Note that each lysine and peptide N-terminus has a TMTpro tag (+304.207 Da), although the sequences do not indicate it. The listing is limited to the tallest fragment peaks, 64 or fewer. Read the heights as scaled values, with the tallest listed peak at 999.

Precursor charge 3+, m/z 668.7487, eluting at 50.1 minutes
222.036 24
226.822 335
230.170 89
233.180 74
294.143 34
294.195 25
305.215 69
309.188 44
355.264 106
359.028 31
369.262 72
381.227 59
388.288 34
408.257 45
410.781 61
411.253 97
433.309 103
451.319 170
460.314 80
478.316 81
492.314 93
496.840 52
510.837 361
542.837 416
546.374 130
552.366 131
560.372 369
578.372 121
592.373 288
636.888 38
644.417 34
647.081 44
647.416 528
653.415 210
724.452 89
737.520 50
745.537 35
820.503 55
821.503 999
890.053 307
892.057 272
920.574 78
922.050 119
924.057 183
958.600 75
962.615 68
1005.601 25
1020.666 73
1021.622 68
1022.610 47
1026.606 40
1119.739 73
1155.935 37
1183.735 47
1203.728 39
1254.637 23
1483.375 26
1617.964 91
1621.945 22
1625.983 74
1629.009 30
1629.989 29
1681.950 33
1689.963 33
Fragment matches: 451.319 y1 +K, 552.366 y2 +T, 653.415 y3 +T, 724.452 y4 +A, 821.503 y5 +P, 411.253 y5²⁺, 920.574 y6 +V, 1021.622 y7 +T, 737.520 b1 +K, 369.262 b1²⁺, 492.314 b3²⁺ +M(ox)V, 542.837 b4²⁺ +T, 1183.735 b5 +V, 592.373 b5²⁺, 433.309 y1-H2O, 1203.728 y9-CH4SO, 1020.666 b4-CH4SO, 1119.739 b5-CH4SO, 647.416 precursor-CH4SO³⁺, 305.215 cleaved tag
Possible peptides:
* KM(ox)VTVPATTK [0.99]
Precursor error: -1.4 ppm
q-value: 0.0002
Source protein: Uncharacterized protein (Bd1904, Q6MLV0)
Taxon: Bdellovibrio bacteriovorus
Neutral mass: 2003.224 Da

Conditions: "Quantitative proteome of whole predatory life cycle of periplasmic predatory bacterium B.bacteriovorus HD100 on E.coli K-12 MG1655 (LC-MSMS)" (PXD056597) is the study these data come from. The biological material was derived from Bdellovibrio bacteriovorus HD100. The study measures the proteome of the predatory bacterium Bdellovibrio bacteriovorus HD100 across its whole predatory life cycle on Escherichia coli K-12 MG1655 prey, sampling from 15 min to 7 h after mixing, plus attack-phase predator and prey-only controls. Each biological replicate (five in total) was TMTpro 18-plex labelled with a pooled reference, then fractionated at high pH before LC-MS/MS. Sample details: strain: HD100 and K-12 MG1655; material: cell pellet; genotype: wild type; medium: Ca/HEPES buffer. Digestion: trypsin. The measurements were made on Orbitrap Fusion Lumos.